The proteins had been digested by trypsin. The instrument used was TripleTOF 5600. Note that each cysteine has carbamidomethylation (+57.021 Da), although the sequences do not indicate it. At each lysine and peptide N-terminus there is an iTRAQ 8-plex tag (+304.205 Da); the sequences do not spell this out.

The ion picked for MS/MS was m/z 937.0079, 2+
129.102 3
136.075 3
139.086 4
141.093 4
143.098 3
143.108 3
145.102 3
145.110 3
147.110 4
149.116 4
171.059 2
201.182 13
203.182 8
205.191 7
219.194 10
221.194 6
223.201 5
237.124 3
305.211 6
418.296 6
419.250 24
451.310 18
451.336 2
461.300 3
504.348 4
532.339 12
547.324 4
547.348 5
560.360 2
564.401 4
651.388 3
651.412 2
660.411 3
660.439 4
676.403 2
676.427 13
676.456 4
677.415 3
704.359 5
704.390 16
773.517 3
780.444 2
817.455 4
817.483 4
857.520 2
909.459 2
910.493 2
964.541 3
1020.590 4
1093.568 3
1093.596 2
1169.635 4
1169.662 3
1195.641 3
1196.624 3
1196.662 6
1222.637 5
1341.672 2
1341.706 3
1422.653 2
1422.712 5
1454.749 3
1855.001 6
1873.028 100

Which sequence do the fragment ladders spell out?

The precursor m/z of 937.0079 at charge 2+ translates to a neutral mass of 1872.001 Da.

y-ion ladder, read starting at the C-terminus, from H2O plus a proton (19.018):
y1 451.310: +432.292 = K(+304.21)
y3 651.388: +200.078 = a gap consistent with A + E
y4 780.444: +129.056 = E
y ion 1169.635: +389.191 = residues left unassigned
y ion 1341.672: +172.037 = a gap consistent with D + G
y ion 1454.749: +113.077 = L/I
Mass difference, last y ion to MH+: 418.26 = N with the terminal +304.21

For the b series, read from the N-terminus and start from a proton (1.007):
b1 419.250: +418.243 = N with the terminal +304.21
b2 532.339: +113.089 = L/I
b4 704.390: +172.051 = a gap consistent with D + G
b5 817.483: +113.093 = L/I
b6 964.541: +147.058 = F
b7 1093.596: +129.055 = E
b8 1222.637: +129.041 = E
b10 1422.712: +200.075 = a gap consistent with A + E
From the final b ion to the full peptide (MH+, water subtracted): 432.29 = K(+304.21)

Together the steps give NL[172.051]LFEE[200.075]K, with each open stretch written as its mass. L is written for L/I.

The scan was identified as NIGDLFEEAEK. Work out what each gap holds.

- GD: calculated 172.048, observed 172.051
- AE: calculated 200.080, observed 200.075
Its calculated mass is 1872.009 Da, and the precursor gives 1872.001.

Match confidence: 0.99
What each peak is: 451.310 (y1); 651.388 (y3); 780.444 (y4); 1169.635 (y7); 1341.672 (y9); 1454.749 (y10); 419.250 (b1); 532.339 (b2); 704.390 (b4); 817.483 (b5); 964.541 (b6); 1093.596 (b7); 1222.637 (b8); 1422.712 (b10); 504.348 (a2); 1873.028 (p); 305.211 (tag ion)